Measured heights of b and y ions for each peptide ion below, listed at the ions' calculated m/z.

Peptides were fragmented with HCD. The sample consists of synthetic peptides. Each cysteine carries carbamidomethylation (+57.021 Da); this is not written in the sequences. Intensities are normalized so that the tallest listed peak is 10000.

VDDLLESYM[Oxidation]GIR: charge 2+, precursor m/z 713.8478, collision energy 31
175.119 = 1373 y1
215.103 = 1488 b2
288.203 = 163 y2
330.130 = 10000 b3
345.224 = 969 y3
443.214 = 2372 b4
492.260 = 756 y4
492.745 = 193 y8^2
549.287 = 151 y9^2
556.298 = 692 b5
655.323 = 1212 y5
685.340 = 363 b6
742.355 = 4282 y6
772.372 = 96 b7
871.398 = 7720 y7
984.482 = 4634 y8
1097.566 = 606 y9
1212.593 = 914 y10
1327.620 = 594 y11

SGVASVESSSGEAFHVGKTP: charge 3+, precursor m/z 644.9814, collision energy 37
116.071 = 7266 y1
145.061 = 1688 b2
217.118 = 3708 y2
244.129 = 10000 b3
251.155 = 209 y5^2
315.166 = 2047 b4
345.213 = 214 y3
402.198 = 679 b5
402.235 = 638 y4
501.303 = 451 y5
565.285 = 150 y11^2
608.801 = 317 y12^2
638.362 = 1549 y6
652.318 = 501 y13^2
716.839 = 346 y14^2
785.430 = 454 y7
809.889 = 181 y16^2
856.468 = 456 y8
909.437 = 138 b19^2
985.510 = 314 y9
1042.532 = 840 y10
1129.564 = 949 y11
1216.596 = 1332 y12
1303.628 = 1105 y13
1432.670 = 551 y14

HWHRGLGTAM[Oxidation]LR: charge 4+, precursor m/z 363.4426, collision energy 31
175.119 = 8301 y1
225.447 = 283 b5^3
253.641 = 571 y4^2
288.203 = 10000 y2
304.165 = 265 y5^2
309.156 = 809 b4^2
324.146 = 3242 b2
332.676 = 345 y6^2
337.667 = 1217 b5^2
389.218 = 372 y7^2
394.209 = 1433 b6^2
422.720 = 6558 b7^2
435.238 = 4849 y3
473.244 = 3889 b8^2
506.276 = 1376 y4
508.762 = 2097 b9^2
844.432 = 729 b7

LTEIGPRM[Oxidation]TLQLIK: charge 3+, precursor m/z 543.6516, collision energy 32
147.113 = 2284 y1
187.144 = 4204 y3^2
215.139 = 2615 b2
260.197 = 1926 y2
344.182 = 743 b3
373.281 = 767 y3
457.742 = 598 b8^2
501.340 = 402 y4
509.808 = 104 y8^2
558.334 = 917 y9^2
586.845 = 4150 y10^2
614.424 = 186 y5
628.837 = 461 b11^2
643.387 = 4521 y11^2
707.908 = 8774 y12^2
758.432 = 10000 y13^2
914.476 = 464 b8
1015.524 = 145 b9
1256.667 = 877 b11
1369.751 = 349 b12

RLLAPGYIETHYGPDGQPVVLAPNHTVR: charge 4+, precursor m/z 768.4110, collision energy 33
175.119 = 784 y1
256.651 = 130 y4^2
270.192 = 121 b2
274.187 = 139 y2
362.198 = 1483 y6^2
375.235 = 257 y3
383.277 = 198 b3
386.229 = 428 b7^2
397.717 = 754 y7^2
442.771 = 453 b8^2
454.259 = 186 y8^2
454.314 = 795 b4
503.793 = 479 y9^2
507.293 = 446 b9^2
512.294 = 364 y4
580.962 = 180 b16^3
601.854 = 435 y11^2
608.388 = 866 b6
623.648 = 325 b17^3
626.337 = 1180 y5
626.346 = 1180 b11^2
655.999 = 475 b18^3
707.878 = 593 b12^2
723.390 = 7407 y6
736.388 = 1721 b13^2
771.451 = 1709 b7
794.427 = 3875 y7
828.944 = 196 y16^2
842.428 = 1600 b15^2
870.939 = 1696 b16^2
884.535 = 400 b8
907.511 = 4226 y8
910.476 = 237 y17^2
934.968 = 10000 b17^2
1006.579 = 3340 y9
1013.578 = 627 b9
1033.029 = 1318 b19^2
1082.563 = 599 b20^2
1105.648 = 500 y10
1114.625 = 765 b10
1202.700 = 939 y11
1251.684 = 477 b11

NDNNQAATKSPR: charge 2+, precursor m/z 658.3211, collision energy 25
230.077 = 2051 b2
272.172 = 2666 y2
344.120 = 930 b3
359.204 = 6025 y3
458.163 = 1279 b4
486.765 = 950 y9^2
543.786 = 10000 y10^2
586.222 = 1279 b5
588.346 = 2693 y5
601.300 = 1987 y11^2
659.383 = 2189 y6
730.421 = 3928 y7
858.479 = 2050 y8
972.522 = 1531 y9

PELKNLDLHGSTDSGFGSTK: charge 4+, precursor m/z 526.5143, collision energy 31
147.113 = 3130 y1
227.103 = 2524 b2
248.160 = 1611 y2
270.145 = 2009 y5^2
298.656 = 539 y6^2
335.193 = 1075 y3
340.187 = 1119 b3
342.172 = 376 y7^2
354.198 = 343 b9^3
373.205 = 704 b10^3
392.214 = 10000 y4
402.216 = 915 b11^3
405.721 = 479 b7^2
474.240 = 3682 b13^3
503.251 = 903 b14^3
522.258 = 1614 b15^3
530.793 = 684 b9^2
539.282 = 4185 y5
559.304 = 428 b10^2
596.304 = 4746 y6
602.820 = 697 b11^2
619.299 = 664 b18^3
653.344 = 1127 b12^2
669.332 = 504 y19^3
683.336 = 2433 y7
710.857 = 3750 b13^2
754.373 = 862 b14^2
782.884 = 2959 b15^2
798.363 = 844 y8

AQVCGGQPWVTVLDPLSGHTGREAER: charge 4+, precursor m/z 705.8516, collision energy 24
175.119 = 213 y1
200.103 = 3374 b2
299.171 = 1455 b3
375.199 = 75 y3
437.225 = 821 y12^3
459.202 = 945 b4
475.567 = 257 y13^3
506.750 = 383 y9^2
513.262 = 269 y14^3
516.224 = 151 b5
546.285 = 507 y15^3
550.266 = 119 y10^2
573.245 = 381 b6
579.967 = 554 y16^3
606.808 = 218 y11^2
612.990 = 336 y17^3
655.334 = 8120 y12^2
660.342 = 98 y5
701.304 = 3804 b7
707.368 = 2769 y19^3
712.847 = 5312 y13^2
769.390 = 8901 y14^2
798.356 = 696 b8
818.411 = 136 y7
818.924 = 2227 y15^2
841.412 = 965 y23^3
869.448 = 10000 y16^2
874.435 = 727 y24^3
918.982 = 3098 y17^2
955.470 = 231 y8
984.436 = 1032 b9
1012.021 = 395 y18^2
1060.548 = 1442 y19^2
1083.504 = 517 b10
1181.599 = 207 y22^2
1184.552 = 221 b11

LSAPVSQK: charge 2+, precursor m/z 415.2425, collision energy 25
147.113 = 266 y1
201.123 = 4573 b2
231.140 = 42 y4^2
272.160 = 367 b3
275.171 = 316 y2
279.666 = 4712 y5^2
315.184 = 3293 y6^2
358.701 = 104 y7^2
362.203 = 1710 y3
369.213 = 53 b4
461.272 = 724 y4
468.282 = 41 b5
555.314 = 8 b6
558.325 = 10000 y5
629.362 = 6997 y6
683.372 = 15 b7
716.394 = 6880 y7

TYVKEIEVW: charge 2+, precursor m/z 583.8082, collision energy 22
205.097 = 10000 y1
265.118 = 1981 b2
304.166 = 2512 y2
364.187 = 394 b3
367.708 = 21 b6^2
432.229 = 629 b7^2
433.208 = 318 y3
481.763 = 750 b8^2
492.282 = 103 b4
533.284 = 76 y8^2
546.292 = 51 y4
621.324 = 307 b5
675.335 = 61 y5
734.408 = 896 b6
803.430 = 825 y6
863.451 = 3762 b7
902.498 = 2737 y7
962.519 = 8491 b8
1065.562 = 70 y8

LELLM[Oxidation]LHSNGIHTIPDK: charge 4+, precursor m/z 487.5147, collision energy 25
147.113 = 420 y1
243.134 = 2620 b2
355.695 = 389 y6^2
359.193 = 495 y3
440.748 = 48 y8^2
493.586 = 477 y13^3
531.280 = 3362 y14^3
541.285 = 367 y10^2
568.975 = 10000 y15^3
573.324 = 332 y5
600.982 = 155 b16^3
609.815 = 578 y11^2
611.989 = 3079 y16^3
666.357 = 554 y12^2
710.383 = 204 y6
739.875 = 685 y13^2
796.417 = 390 y14^2

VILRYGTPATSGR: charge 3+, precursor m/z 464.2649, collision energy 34
175.119 = 728 y1
210.614 = 80 y4^2
213.160 = 1212 b2
232.140 = 400 y2
241.676 = 53 b4^2
294.659 = 3098 y6^2
319.172 = 1371 y3
326.244 = 54 b3
345.182 = 46 y7^2
351.719 = 46 b6^2
420.220 = 5137 y4
450.769 = 51 b8^2
482.345 = 415 b4
491.257 = 4541 y5
533.275 = 585 y10^2
588.310 = 4810 y6
589.817 = 10000 y11^2
645.408 = 51 b5
646.359 = 3186 y12^2
689.358 = 119 y7
702.430 = 843 b6
746.379 = 250 y8
803.477 = 2133 b7
909.442 = 502 y9
971.567 = 103 b9

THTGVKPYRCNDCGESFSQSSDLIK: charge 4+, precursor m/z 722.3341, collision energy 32
147.113 = 2795 y1
239.114 = 7651 b2
260.197 = 1578 y2
340.162 = 2341 b3
373.281 = 923 y3
488.308 = 939 y4
496.251 = 2380 b5
530.570 = 865 b13^3
575.340 = 2034 y5
592.591 = 1053 b15^3
621.602 = 1973 b16^3
624.346 = 1483 b6
662.372 = 9458 y6
715.336 = 2683 b12^2
790.430 = 3340 y7
795.351 = 1279 b13^2
823.862 = 2886 b14^2
877.463 = 10000 y8
888.383 = 5020 b15^2
923.883 = 3677 y16^2
931.899 = 6470 b16^2
1005.433 = 1909 b17^2
1024.531 = 1796 y9
1111.563 = 1083 y10

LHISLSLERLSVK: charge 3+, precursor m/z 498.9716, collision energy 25
147.113 = 593 y1
246.181 = 107 y2
251.150 = 4009 b2
301.703 = 90 y5^2
333.213 = 64 y3
364.234 = 788 b3
422.766 = 34 y7^2
451.266 = 79 b4
466.282 = 178 y8^2
522.824 = 290 y9^2
525.309 = 69 b9^2
564.350 = 45 b5
566.340 = 2803 y10^2
581.851 = 100 b10^2
602.398 = 72 y5
622.882 = 10000 y11^2
625.367 = 682 b11^2
651.382 = 121 b6
674.901 = 261 b12^2
691.412 = 721 y12^2
731.441 = 127 y6
844.525 = 77 y7
931.557 = 187 y8
1044.641 = 44 y9
1131.673 = 56 y10